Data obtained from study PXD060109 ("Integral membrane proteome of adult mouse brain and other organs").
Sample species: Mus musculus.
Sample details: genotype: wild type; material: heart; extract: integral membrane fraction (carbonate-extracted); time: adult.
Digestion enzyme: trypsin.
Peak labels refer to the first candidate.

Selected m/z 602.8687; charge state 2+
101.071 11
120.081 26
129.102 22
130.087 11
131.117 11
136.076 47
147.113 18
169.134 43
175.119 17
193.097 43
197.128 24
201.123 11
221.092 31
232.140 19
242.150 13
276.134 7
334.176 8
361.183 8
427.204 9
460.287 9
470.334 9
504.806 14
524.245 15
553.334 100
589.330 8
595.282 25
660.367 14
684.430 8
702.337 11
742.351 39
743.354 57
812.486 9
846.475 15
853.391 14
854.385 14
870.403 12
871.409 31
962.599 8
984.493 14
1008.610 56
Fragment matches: 147.113 [y1 +K] | 470.334 [y4 +PLI] | 684.430 [y6 +VS[+27.9949]] | 812.486 [y7 +Q] | 1008.610 [y9 +PV] | 504.806 [y9 2+] | 553.334 [y10 2+ +P] | 197.128 [b2 +VP] | 129.102 [y1-H2O] | 130.087 [y1-NH3] | 169.134 [a2] | 101.071 [Imm-Q]
Top hit: VPPVQVS[+27.9949]PLIK (0.85)
Modified residues: formylation on S7
Chemical formula: C57H97N13O15
Calculated mass: 1203.7227 Da
Protein: ATP synthase F(0) complex subunit e, mitochondrial (Atp5me, Q06185)
Position in protein: 2-12
Protein's organism: Mus musculus
Observed mass: 1203.723 Da
Residues the ladder does not order: P3-V4, V6-S7, P8-I10